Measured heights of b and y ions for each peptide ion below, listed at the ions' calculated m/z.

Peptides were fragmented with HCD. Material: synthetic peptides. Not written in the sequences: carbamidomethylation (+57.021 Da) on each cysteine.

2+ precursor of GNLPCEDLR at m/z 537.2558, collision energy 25
172.072 ... 47 <b2> | 175.119 ... 2 <y1> | 285.156 ... 20 <b3> | 288.203 ... 13 <y2> | 346.655 ... 1 <y5²⁺> | 382.208 ... 1 <b4> | 395.182 ... 94 <y6²⁺> | 403.230 ... 2 <y3> | 451.724 ... 26 <y7²⁺> | 508.745 ... 1 <y8²⁺> |
532.273 ... 3 <y4> | 542.239 ... 1 <b5> | 671.282 ... 1 <b6> | 692.303 ... 10 <y5> | 786.309 ... 1 <b7> | 789.356 ... 100 <y6> | 899.393 ... 1 <b8> | 902.440 ... 4 <y7> | 1016.483 ... 1 <y8>

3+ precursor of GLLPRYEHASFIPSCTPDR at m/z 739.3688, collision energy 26
171.113 ... 1 <b2> | 175.119 ... 6 <y1> | 284.197 ... 1 <b3> | 387.199 ... 2 <y3> | 416.685 ... 21 <y7²⁺> | 473.227 ... 2 <y8²⁺> | 483.761 ... 11 <b8²⁺> | 519.280 ... 17 <b9²⁺> | 562.796 ... 26 <b10²⁺> | 636.330 ... 44 <b11²⁺> |
648.277 ... 2 <y5> | 692.872 ... 50 <b12²⁺> | 735.309 ... 5 <y6> | 832.362 ... 100 <y7> | 915.454 ... 6 <b16²⁺> | 945.446 ... 9 <y8> | 966.955 ... 2 <y16²⁺> | 1092.514 ... 2 <y9> | 1179.546 ... 5 <y10> | 1250.583 ... 2 <y11> |
1384.737 ... 5 <b12> | 1387.642 ... 2 <y12>

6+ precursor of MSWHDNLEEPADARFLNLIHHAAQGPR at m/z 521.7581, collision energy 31
136.589 ... 2 <y2²⁺> | 165.100 ... 1 <y3²⁺> | 175.119 ... 7 <y1> | 219.080 ... 5 <b2> | 229.130 ... 1 <y4²⁺> | 272.172 ... 8 <y2> | 329.126 ... 1 <b5²⁺> | 329.193 ... 26 <y3> | 329.514 ... 1 <y9³⁺> | 367.209 ... 2 <y10³⁺> |
368.696 ... 40 <y7²⁺> | 386.148 ... 4 <b6²⁺> | 437.226 ... 61 <y8²⁺> | 442.690 ... 5 <b7²⁺> | 457.252 ... 20 <y4> | 493.768 ... 16 <y9²⁺> | 507.211 ... 7 <b8²⁺> | 528.289 ... 20 <y5> | 542.218 ... 2 <b4> | 543.974 ... 3 <y14³⁺> |
550.310 ... 8 <y10²⁺> | 567.653 ... 37 <y15³⁺> | 571.732 ... 6 <b9²⁺> | 599.326 ... 46 <y6> | 605.996 ... 42 <y16³⁺> | 607.331 ... 10 <y11²⁺> | 629.675 ... 34 <y17³⁺> | 657.245 ... 4 <b5> | 662.026 ... 100 <y18³⁺> | 663.873 ... 1 <y12²⁺> |
705.040 ... 16 <y19³⁺> | 736.385 ... 41 <y7> | 737.407 ... 14 <y13²⁺> | 748.054 ... 7 <y20³⁺> | 771.288 ... 12 <b6> | 873.444 ... 15 <y8> | 884.372 ... 11 <b7> | 1013.415 ... 8 <b8> | 1013.957 ... 3 <b17²⁺> | 1142.457 ... 6 <b9>

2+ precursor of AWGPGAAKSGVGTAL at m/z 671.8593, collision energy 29
132.102 ... 25 <y1> | 203.139 ... 71 <y2> | 258.124 ... 96 <b2> | 304.187 ... 8 <y3> | 315.145 ... 32 <b3> | 361.208 ... 11 <y4> | 412.198 ... 5 <b4> | 514.790 ... 100 <y12²⁺> | 517.298 ... 3 <y6> | 540.257 ... 27 <b6> |
543.301 ... 51 <y13²⁺> | 570.793 ... 9 <b13²⁺> | 604.330 ... 7 <y7> | 606.312 ... 9 <b14²⁺> | 611.294 ... 13 <b7> | 636.341 ... 9 <y14²⁺> | 732.425 ... 25 <y8> | 739.389 ... 3 <b8> | 803.462 ... 49 <y9> | 874.499 ... 15 <y10> |
931.521 ... 24 <y11> | 982.510 ... 14 <b11> | 1028.573 ... 43 <y12> | 1039.532 ... 7 <b12> | 1085.595 ... 99 <y13> | 1140.580 ... 9 <b13> | 1211.617 ... 4 <b14>

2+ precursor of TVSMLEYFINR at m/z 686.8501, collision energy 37
175.119 ... 26 <y1> | 201.123 ... 52 <b2> | 288.155 ... 31 <b3> | 289.162 ... 14 <y2> | 402.246 ... 11 <y3> | 532.280 ... 5 <b5> | 549.314 ... 21 <y4> | 712.378 ... 59 <y5> | 824.386 ... 5 <b7> | 841.420 ... 57 <y6> |
954.504 ... 51 <y7> | 1085.545 ... 20 <y8> | 1172.577 ... 100 <y9>

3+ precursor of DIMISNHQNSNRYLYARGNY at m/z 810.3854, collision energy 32
182.081 ... 3 <y1> | 229.118 ... 49 <b2> | 360.159 ... 25 <b3> | 473.243 ... 3 <b4> | 580.284 ... 3 <y5> | 688.839 ... 4 <y11²⁺> | 743.347 ... 5 <y6> | 745.860 ... 10 <y12²⁺> | 809.890 ... 32 <y13²⁺> | 811.377 ... 2 <b7> |
856.431 ... 4 <y7> | 878.419 ... 20 <y14²⁺> | 935.441 ... 21 <y15²⁺> | 978.957 ... 100 <y16²⁺> | 1019.495 ... 9 <y8> | 1035.499 ... 41 <y17²⁺> | 1101.019 ... 35 <y18²⁺>

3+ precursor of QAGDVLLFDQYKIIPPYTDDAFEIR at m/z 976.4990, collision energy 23
175.119 ... 4 <y1> | 200.103 ... 4 <b2> | 288.203 ... 2 <y2> | 372.151 ... 2 <b4> | 471.220 ... 4 <b5> | 662.314 ... 100 <y11²⁺> | 689.854 ... 4 <b12²⁺> | 697.388 ... 3 <b7> | 718.856 ... 3 <y12²⁺> | 746.396 ... 25 <b13²⁺> |
750.378 ... 4 <y6> | 802.938 ... 9 <b14²⁺> | 839.446 ... 5 <y14²⁺> | 844.456 ... 7 <b8> | 959.483 ... 8 <b9> | 985.007 ... 4 <y16²⁺> | 1116.055 ... 5 <y18²⁺> | 1129.516 ... 6 <y9> | 1147.073 ... 4 <b20²⁺> | 1172.597 ... 9 <y19²⁺> |
1226.569 ... 10 <y10> | 1229.139 ... 7 <y20²⁺> | 1250.605 ... 6 <b11> | 1278.673 ... 5 <y21²⁺> | 1323.622 ... 60 <y11> | 1364.697 ... 6 <y23²⁺> | 1378.700 ... 4 <b12> | 1604.868 ... 11 <b14>

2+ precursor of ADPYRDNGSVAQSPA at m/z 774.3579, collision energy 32
187.108 ... 100 <y2> | 274.140 ... 32 <y3> | 402.198 ... 1 <y4> | 473.235 ... 1 <y5> | 488.710 ... 3 <b9²⁺> | 538.244 ... 3 <b10²⁺> | 573.762 ... 3 <b11²⁺> | 603.289 ... 1 <b5> | 637.792 ... 1 <b12²⁺> | 681.308 ... 3 <b13²⁺> |
718.315 ... 2 <b6> | 832.358 ... 1 <b7> | 976.412 ... 9 <b9> | 1075.480 ... 14 <b10> | 1146.517 ... 17 <b11> | 1274.576 ... 16 <b12> | 1361.608 ... 21 <b13>

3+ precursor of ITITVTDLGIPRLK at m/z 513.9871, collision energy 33
147.113 ... 21 <y1> | 215.139 ... 65 <b2> | 260.197 ... 8 <y2> | 398.774 ... 7 <y7²⁺> | 456.287 ... 6 <y8²⁺> | 506.811 ... 20 <y9²⁺> | 513.351 ... 100 <y4> | 556.345 ... 22 <y10²⁺> | 606.869 ... 44 <y11²⁺> | 663.411 ... 37 <y12²⁺> |
683.456 ... 67 <y6> | 713.935 ... 31 <y13²⁺> | 796.540 ... 28 <y7> | 911.567 ... 23 <y8> | 1012.615 ... 51 <y9> | 1111.683 ... 16 <y10> | 1212.731 ... 12 <y11>

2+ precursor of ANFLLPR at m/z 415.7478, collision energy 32
175.119 ... 37 <y1> | 186.087 ... 63 <b2> | 272.172 ... 50 <y2> | 323.208 ... 1 <y5²⁺> | 333.156 ... 13 <b3> | 385.256 ... 100 <y3> | 446.240 ... 1 <b4> | 498.340 ... 86 <y4> | 645.408 ... 80 <y5> | 759.451 ... 5 <y6>

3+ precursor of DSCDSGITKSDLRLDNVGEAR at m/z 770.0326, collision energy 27
175.119 ... 4 <y1> | 203.066 ... 3 <b2> | 246.156 ... 18 <y2> | 363.097 ... 6 <b3> | 571.817 ... 100 <y10²⁺> | 622.177 ... 2 <b6> | 645.331 ... 6 <y6> | 672.847 ... 13 <y12²⁺> | 736.894 ... 11 <y13²⁺> | 760.358 ... 5 <y7> |
787.418 ... 21 <y14²⁺> | 832.383 ... 7 <b15²⁺> | 843.960 ... 4 <y15²⁺> | 872.471 ... 13 <y16²⁺> | 873.442 ... 6 <y8> | 915.987 ... 20 <y17²⁺> | 973.500 ... 16 <y18²⁺> | 1031.971 ... 10 <b19²⁺> | 1051.436 ... 3 <b10> | 1053.516 ... 6 <y19²⁺> |
1142.628 ... 3 <y10> | 1166.463 ... 27 <b11>

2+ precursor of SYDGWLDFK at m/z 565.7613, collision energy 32
147.113 ... 7 <y1> | 251.103 ... 25 <b2> | 294.181 ... 40 <y2> | 366.130 ... 7 <b3> | 409.208 ... 25 <y3> | 423.151 ... 1 <b4> | 522.292 ... 21 <y4> | 609.230 ... 1 <b5> | 708.372 ... 8 <y5> | 765.393 ... 41 <y6> |
880.420 ... 100 <y7> | 1043.483 ... 4 <y8>

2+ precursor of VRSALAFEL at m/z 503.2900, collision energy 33
132.102 ... 35 <y1> | 256.177 ... 2 <b2> | 261.145 ... 5 <y2> | 264.169 ... 1 <b5²⁺> | 299.687 ... 1 <b6²⁺> | 343.209 ... 1 <b3> | 373.221 ... 1 <b7²⁺> | 408.213 ... 1 <y3> | 414.246 ... 4 <b4> | 527.330 ... 20 <b5> |
598.367 ... 100 <b6> | 745.436 ... 70 <b7> | 874.478 ... 41 <b8> | 906.504 ... 1 <y8>